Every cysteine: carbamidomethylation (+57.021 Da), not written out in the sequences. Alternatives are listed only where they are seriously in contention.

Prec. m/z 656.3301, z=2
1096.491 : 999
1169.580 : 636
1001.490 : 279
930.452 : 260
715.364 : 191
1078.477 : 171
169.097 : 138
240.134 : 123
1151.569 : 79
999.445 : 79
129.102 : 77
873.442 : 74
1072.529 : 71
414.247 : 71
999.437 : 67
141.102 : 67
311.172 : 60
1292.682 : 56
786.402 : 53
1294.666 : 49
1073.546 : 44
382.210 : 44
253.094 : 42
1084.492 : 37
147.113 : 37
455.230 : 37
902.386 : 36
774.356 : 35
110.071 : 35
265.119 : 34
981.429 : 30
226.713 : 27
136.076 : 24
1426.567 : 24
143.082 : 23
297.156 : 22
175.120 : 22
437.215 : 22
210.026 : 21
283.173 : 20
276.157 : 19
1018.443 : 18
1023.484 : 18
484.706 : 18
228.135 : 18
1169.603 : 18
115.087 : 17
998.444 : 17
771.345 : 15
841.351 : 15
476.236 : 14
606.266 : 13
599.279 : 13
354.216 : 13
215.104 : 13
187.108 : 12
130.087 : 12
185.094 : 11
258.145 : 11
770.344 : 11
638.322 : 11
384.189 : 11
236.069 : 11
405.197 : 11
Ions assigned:
147.113,y1
276.157,y2
405.197,y3
476.236,y4
715.364,y7
786.402,y8
873.442,y9
437.215,y9++
930.452,y10
1001.490,y11
1072.529,y12
1169.580,y13
143.082,b2
240.134,b3
311.172,b4
382.210,b5
129.102,y1-H2O
130.087,y1-NH3
258.145,y2-H2O
1151.569,y13-H2O
115.087,a2
354.216,a5
141.102,internal AP-CO
169.097,internal AP
297.156,internal PAAG
384.189,internal PAAGS
Best candidate: AAPAAGSAPAAAEEK, confident
Modifications: none; Monoisotopic mass: 1310.6466 Da; Mass error: -0.8 ppm; Matched intensity: 52%; Cleavages seen: 11 of 14

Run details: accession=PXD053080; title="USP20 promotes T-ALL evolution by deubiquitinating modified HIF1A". The origin of the sample is Homo sapiens. Sample details: material: cell lysate immunoprecipitate; genotype: USP20-Flag overexpression; treatment: anti-Flag (USP20-Flag) pull-down. The enzyme used for digestion was trypsin. Acquired on Orbitrap Exploris 480. Fragments with a clear isotope pattern were recalculated as singly charged ions.